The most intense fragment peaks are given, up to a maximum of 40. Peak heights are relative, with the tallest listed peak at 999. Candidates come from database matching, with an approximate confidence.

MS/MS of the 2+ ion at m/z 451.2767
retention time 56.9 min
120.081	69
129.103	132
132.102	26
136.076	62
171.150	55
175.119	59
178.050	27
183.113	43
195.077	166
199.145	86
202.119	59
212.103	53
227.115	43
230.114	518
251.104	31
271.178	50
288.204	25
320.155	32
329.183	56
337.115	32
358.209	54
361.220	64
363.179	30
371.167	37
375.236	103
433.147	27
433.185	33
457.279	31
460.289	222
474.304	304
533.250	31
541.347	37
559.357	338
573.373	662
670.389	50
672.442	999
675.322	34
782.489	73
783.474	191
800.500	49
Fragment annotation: y1 +I 132.102; y2 +R 288.204; y3 +S 375.236; y4 +V 474.304; y5 +V 573.373; y6 +V 672.442; y7 +Q 800.500; b2 +TQ 230.114; b3 +V 329.183; y2-NH3 271.178; y3-NH3 358.209; y4-NH3 457.279; y7-H2O 782.489; y7-NH3 783.474; b2-H2O 212.103; a2 202.119; internal-VV-CO 171.150; internal-VV 199.145
Best match: TQVVVSRI - 0.99
PTMs: none
Formula: C39H72N12O12
Monoisotopic mass: 900.5393 Da
Error: -0.5 ppm
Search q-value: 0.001
Source protein: Sideroflexin-1 (SFXN1, Q9H9B4)

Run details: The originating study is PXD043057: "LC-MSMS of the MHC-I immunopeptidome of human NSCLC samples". Sample organism: Homo sapiens. Sample conditions: material: lung tumor tissue; clinical group: non-small cell lung carcinoma; extract: MHC class I immunoprecipitation (W6/32), eluted peptides. The peptides went into the measurement without being digested by a protease. Source instrument: orbitrap.